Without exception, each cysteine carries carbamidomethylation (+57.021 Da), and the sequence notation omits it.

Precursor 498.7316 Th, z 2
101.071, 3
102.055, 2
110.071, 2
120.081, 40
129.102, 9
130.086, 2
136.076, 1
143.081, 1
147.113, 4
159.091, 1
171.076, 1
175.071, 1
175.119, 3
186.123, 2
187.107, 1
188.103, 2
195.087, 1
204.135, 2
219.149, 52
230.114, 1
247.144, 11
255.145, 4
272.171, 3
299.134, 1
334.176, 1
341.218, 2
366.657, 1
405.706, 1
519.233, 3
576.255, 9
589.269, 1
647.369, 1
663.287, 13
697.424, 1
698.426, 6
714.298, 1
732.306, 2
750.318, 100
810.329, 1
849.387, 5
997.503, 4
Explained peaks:
immonium F: 120.081
internal SS: 175.071
y1: 175.119
internal VS: 187.107
a2: 219.149
b2: 247.144
y2-NH3: 255.145
y2: 272.171
b3: 334.176
y7-H2O 2+: 366.657
y4: 519.233
y5: 576.255
y6: 663.287
y7-H2O: 732.306
y7: 750.318
y8: 849.387
Possible sequences:
1. FVSSGSCPR (0.99)
PTMs: only the fixed ones; Formula: C41H65N13O14S; Theoretical neutral mass: 995.4495 Da; Neutral mass: 995.449 Da; Residues the ladder does not order: S6-C7

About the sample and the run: Sample origin: Nicotiana benthamiana. Sample conditions: material: leaf nuclear fractions and isolated Cajal bodies; extract: fluorescence-activated sorted nuclei and particles, crosslink reversed; method: label-free, Orbitrap Exploris 480, top20 HCD; pooled peak list. Enzymatic digestion was performed using trypsin. The peak lists were processed by MaxQuant, which moves fragments of known charge to their 1+ m/z.